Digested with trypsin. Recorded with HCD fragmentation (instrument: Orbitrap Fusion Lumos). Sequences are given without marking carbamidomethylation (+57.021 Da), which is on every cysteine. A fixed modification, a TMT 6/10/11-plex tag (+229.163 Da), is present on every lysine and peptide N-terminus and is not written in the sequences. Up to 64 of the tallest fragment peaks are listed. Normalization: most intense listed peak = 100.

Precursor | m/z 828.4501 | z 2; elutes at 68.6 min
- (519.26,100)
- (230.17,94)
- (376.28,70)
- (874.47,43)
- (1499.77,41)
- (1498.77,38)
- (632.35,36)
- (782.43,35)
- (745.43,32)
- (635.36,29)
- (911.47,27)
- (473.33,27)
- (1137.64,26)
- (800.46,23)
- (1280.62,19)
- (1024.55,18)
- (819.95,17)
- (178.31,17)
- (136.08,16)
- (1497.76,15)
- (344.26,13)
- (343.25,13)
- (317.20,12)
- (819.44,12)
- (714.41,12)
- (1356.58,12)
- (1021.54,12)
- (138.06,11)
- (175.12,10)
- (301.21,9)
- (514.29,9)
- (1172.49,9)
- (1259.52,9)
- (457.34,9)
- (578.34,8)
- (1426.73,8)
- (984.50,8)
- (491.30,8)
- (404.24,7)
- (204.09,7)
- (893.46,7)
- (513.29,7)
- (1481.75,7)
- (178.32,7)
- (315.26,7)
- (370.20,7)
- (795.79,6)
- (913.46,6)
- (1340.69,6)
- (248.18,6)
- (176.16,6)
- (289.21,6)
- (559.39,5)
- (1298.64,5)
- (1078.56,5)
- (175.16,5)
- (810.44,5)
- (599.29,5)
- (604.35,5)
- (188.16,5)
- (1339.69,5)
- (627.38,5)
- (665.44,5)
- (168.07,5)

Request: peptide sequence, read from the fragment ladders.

Since the precursor at m/z 828.4501 has charge 2+, its neutral mass is 1654.886 Da.

Take water plus a proton (19.018) as the start and read the y series from the C-terminus:
y1 376.28: +357.26 = K(+229.16)
y2 491.30: +115.02 = D
y3 578.34: +87.04 = S
y4 635.36: +57.02 = G
y5 782.43: +147.07 = F
y6 911.47: +129.04 = E
y7 1024.55: +113.08 = L/I
y8 1137.64: +113.09 = L/I
y10 1339.69: +202.05 = possibly D + S
Step from the last y ion to MH+: 316.20 = S with the terminal +229.16

b ladder from the N-terminus, baseline proton = 1.007:
b1 317.20: +316.19 = S with the terminal +229.16
b2 404.24: +87.04 = S
b3 519.26: +115.02 = D
b4 632.35: +113.09 = L/I
b5 745.43: +113.08 = L/I
b6 874.47: +129.04 = E
b7 1021.54: +147.07 = F
b8 1078.56: +57.02 = G
b10 1280.62: +202.06 = possibly A + M, or D + S
Step from the final b ion to the whole peptide (MH+ - H2O): 357.26 = K(+229.16)

Peptide: SSDIIEFGSDK | calculated mass: 1654.882 Da. The masses do not tell L from I, so that choice is not read from the ladders.

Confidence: 0.99
Fragment assignments: whole tag = 230.17, a1 = 289.21, b1 = 317.20, y1 = 376.28, b2 = 404.24, y2 = 491.30, b3 = 519.26, y3 = 578.34, a4 = 604.35, b4 = 632.35, y4 = 635.36, b5 = 745.43, y5 = 782.43, precursor-H2O++ = 819.44, precursor-H2O++ isotope = 819.95, b6 = 874.47, y6-H2O = 893.46, y6 = 911.47, b7 = 1021.54, y7 = 1024.55, b8 = 1078.56, y8 = 1137.64, b10 = 1280.62, y10 = 1339.69, y10 isotope = 1340.69